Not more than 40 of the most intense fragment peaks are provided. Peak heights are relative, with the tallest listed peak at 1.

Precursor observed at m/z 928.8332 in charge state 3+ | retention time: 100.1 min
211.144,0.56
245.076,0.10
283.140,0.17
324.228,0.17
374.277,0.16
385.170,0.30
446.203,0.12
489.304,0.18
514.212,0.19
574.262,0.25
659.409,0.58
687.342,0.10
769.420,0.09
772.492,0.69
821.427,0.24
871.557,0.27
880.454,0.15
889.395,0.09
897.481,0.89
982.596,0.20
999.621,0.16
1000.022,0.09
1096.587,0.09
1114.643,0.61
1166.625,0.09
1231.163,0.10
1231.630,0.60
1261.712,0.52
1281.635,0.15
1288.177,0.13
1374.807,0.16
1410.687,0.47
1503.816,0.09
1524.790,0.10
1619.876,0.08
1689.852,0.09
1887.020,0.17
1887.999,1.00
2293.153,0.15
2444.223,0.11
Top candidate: LPLPANYQPTADELFDQVLGLDKVK
Posterior probability: 99%
Mods: none
Precursor mass error: +1.2 ppm
Protein: Uncharacterized protein (SMACR_00137, A0A8S8ZMI0)
Residues: 248-272
Taxon: Sordaria macrospora
Annotated peaks: 1887.999 y17, 897.481 b8, 772.492 y7, 1114.643 y10, 659.409 y6, 211.144 b2, 1261.712 y11, 1410.687 b13, 385.170 int PTAD, 871.557 y8, 574.262 int PANYQ, 982.596 y9-NH3, 514.212 int PTADE, 489.304 y4, 324.228 b3, 283.140 int PAN, 374.277 y3, 999.621 y9, 1374.807 y12, 1281.635 b12, 880.454 b8-NH3, 2293.153 y20, 446.203 int PANY, 2444.223 y22-NH3, 245.076 int DE, 1503.816 y13, 769.420 b7, 1166.625 b11, 1000.022 y18-NH3++

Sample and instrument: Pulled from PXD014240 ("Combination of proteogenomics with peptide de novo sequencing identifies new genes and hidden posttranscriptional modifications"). The origin of the sample is Sordaria macrospora. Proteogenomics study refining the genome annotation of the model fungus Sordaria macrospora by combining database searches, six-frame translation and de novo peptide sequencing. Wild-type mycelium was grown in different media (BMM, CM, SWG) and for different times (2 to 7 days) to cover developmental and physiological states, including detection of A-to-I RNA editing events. Conditions of this sample: strain: R19027 (wild type); genotype: wild type; genome: PRJNA391581; material: mycelium; time: 7 days; medium: BMM liquid medium; method: trypsin digestion, pH 8. The digestion used trypsin.